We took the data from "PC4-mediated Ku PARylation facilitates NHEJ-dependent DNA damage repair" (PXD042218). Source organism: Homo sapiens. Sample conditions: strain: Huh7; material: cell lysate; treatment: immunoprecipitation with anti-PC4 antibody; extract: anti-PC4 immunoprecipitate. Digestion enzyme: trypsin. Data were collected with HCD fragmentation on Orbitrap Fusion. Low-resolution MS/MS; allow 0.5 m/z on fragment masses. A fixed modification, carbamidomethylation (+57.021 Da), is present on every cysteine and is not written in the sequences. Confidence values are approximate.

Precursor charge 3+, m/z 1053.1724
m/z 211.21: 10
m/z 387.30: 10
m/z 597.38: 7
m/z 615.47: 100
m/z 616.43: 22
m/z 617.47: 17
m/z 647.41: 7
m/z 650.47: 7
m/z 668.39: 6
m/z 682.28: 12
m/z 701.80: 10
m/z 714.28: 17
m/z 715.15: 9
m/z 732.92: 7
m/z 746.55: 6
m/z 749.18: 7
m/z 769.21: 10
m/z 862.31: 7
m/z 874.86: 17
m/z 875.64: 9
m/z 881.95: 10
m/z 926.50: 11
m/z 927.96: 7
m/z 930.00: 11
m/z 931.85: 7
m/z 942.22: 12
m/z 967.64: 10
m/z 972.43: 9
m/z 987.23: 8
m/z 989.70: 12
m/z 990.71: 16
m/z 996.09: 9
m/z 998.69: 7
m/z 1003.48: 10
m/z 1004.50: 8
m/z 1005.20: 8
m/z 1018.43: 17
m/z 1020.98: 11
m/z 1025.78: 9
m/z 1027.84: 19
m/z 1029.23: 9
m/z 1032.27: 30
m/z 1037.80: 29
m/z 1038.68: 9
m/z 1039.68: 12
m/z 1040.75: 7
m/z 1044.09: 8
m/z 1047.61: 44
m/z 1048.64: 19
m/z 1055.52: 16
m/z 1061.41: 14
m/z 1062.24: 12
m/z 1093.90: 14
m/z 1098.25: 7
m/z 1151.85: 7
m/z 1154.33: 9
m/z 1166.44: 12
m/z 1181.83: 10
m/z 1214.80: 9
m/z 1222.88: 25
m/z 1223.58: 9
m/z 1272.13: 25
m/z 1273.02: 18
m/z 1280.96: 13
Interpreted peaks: 615.47: y5, 1047.61: prec-H2O+++, 1037.80: y9, 1222.88: b20++, 1272.13: b21++, 616.43: y5 isotope, 1027.84: y17++, 1061.41: b17++, 1280.96: y11, 989.70: b8, 1166.44: b19++, 387.30: y3-H2O, 1214.80: b10-H2O, 1038.68: y9 isotope, 597.38: y5-H2O, 647.41: b5, 1151.85: y10, 746.55: b6
Likeliest peptide: M[Oxidation]RLTEVQDDKEEEEEENPLLVPLEEK 90%
Modified residues: oxidation on M1 | Chemical formula: C133H217N33O53S | Calculated mass: 3156.5020 Da | Share of listed intensity explained: 43% | Cleavages seen: 10 of 25 | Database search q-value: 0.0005 | Stretches of unproven order: M1-E5, Q7-D8, K10-E15, P18-L19, P22-K26